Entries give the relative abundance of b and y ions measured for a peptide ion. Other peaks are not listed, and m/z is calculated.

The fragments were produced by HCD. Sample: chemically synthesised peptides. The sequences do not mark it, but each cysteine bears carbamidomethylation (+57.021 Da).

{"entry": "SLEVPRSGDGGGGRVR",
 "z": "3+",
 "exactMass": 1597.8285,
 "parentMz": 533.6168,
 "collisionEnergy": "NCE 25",
 "mass": [329.691, 699.863, 585.808, 941.469, 201.123, 635.342, 330.166, 175.119, 387.204, 712.866, 301.180, 429.234],
 "rel_int": [9999, 7001, 4899, 3300, 2600, 1899, 1300, 800, 600, 600, 300, 300],
 "label": ["y7^2", "y14^2", "y12^2", "b9", "b2", "y13^2", "b3", "y1", "y8^2", "b15^2", "y6^2", "b4"]}

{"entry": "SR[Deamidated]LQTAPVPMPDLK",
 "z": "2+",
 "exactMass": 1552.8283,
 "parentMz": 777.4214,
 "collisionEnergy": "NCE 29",
 "mass": [896.491, 700.370, 1068.576, 472.277, 967.528, 245.124, 1309.718, 358.208, 1196.634, 1179.619, 260.197, 799.438, 658.352, 587.315, 147.113, 448.749],
 "rel_int": [9999, 7797, 3999, 3601, 3300, 2900, 2600, 1899, 1700, 1200, 1100, 400, 300, 200, 100, 100],
 "label": ["y8", "y6", "y10", "y4", "y9", "b2", "y12", "b3", "y11", "b11", "y2", "y7", "b6", "b5", "y1", "y8^2"]}

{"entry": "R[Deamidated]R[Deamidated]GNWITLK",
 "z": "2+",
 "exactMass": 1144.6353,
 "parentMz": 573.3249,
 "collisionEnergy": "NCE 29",
 "mass": [831.472, 361.245, 147.113, 660.408, 260.197, 474.329, 774.451, 494.782, 988.557, 315.178, 672.321],
 "rel_int": [9999, 4099, 2199, 1800, 1500, 1500, 1000, 800, 700, 100, 100],
 "label": ["y7", "y3", "y1", "y5", "y2", "y4", "y6", "y8^2", "y8", "b2", "b5"]}

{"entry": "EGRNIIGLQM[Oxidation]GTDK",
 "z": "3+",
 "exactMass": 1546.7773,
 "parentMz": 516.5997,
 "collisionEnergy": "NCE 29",
 "mass": [865.408, 570.299, 740.405, 695.303, 567.244, 683.383, 420.209, 285.653, 853.489, 348.155, 457.215, 370.706, 404.697, 808.387, 147.113, 433.208, 978.492, 489.750],
 "rel_int": [9999, 7201, 4399, 3601, 2800, 2099, 1500, 1100, 1100, 1000, 600, 500, 500, 500, 400, 400, 400, 300],
 "label": ["y8", "b5", "b7", "y6", "y5", "b6", "y4", "b5^2", "b8", "y6^2", "b4", "b7^2", "y7^2", "y7", "y1", "y8^2", "y9", "y9^2"]}

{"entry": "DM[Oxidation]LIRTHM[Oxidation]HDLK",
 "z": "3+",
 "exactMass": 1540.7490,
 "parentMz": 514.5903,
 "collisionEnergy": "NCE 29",
 "mass": [641.787, 260.197, 640.351, 583.809, 147.113, 263.070, 527.267, 698.329, 376.154, 883.445, 442.226, 512.283, 659.318, 645.339, 1030.481, 375.224, 489.238, 515.744, 746.387],
 "rel_int": [9999, 9198, 7001, 2800, 2700, 2199, 1400, 1000, 700, 600, 500, 500, 500, 400, 400, 200, 200, 200, 200],
 "label": ["b10^2", "y2", "y10^2", "y9^2", "y1", "b2", "y8^2", "b11^2", "b3", "b7", "b7^2", "y4", "y5", "b5", "b8", "y3", "b4", "b8^2", "b6"]}

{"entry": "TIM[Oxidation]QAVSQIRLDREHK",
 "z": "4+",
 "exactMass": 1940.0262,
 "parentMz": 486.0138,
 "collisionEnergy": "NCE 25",
 "mass": [576.305, 215.139, 726.408, 641.355, 690.889, 527.294, 484.607, 460.928, 362.174, 790.437, 427.906, 477.267, 561.270, 614.000, 147.113, 490.233, 597.839, 598.981],
 "rel_int": [9999, 1600, 1500, 1100, 800, 700, 600, 400, 300, 300, 200, 200, 200, 200, 100, 100, 100, 100],
 "label": ["y14^3", "b2", "y12^2", "y10^2", "y11^2", "y13^3", "y12^3", "y11^3", "b3", "y13^2", "y10^3", "y7^2", "b5", "y15^3", "y1", "b4", "y9^2", "b15^3"]}

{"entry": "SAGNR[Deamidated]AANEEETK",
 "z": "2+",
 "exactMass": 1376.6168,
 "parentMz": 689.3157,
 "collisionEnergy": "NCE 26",
 "mass": [891.405, 820.368, 749.331, 248.160, 330.141, 610.281, 159.076, 635.288, 506.246, 377.203, 1048.491, 487.226, 147.113, 581.770, 524.749, 216.098, 645.800, 1219.555, 558.263, 629.300, 1130.471, 872.386, 1001.428, 743.343, 1162.533],
 "rel_int": [9999, 6699, 3601, 1899, 1800, 1800, 1600, 1300, 1100, 1000, 1000, 900, 800, 700, 600, 500, 500, 400, 300, 300, 300, 200, 200, 100, 100],
 "label": ["y8", "y7", "y6", "y2", "b4", "y11^2", "b2", "y5", "y4", "y3", "y9", "b5", "y1", "y10^2", "y9^2", "b3", "y12^2", "y11", "b6", "b7", "b11", "b9", "b10", "b8", "y10"]}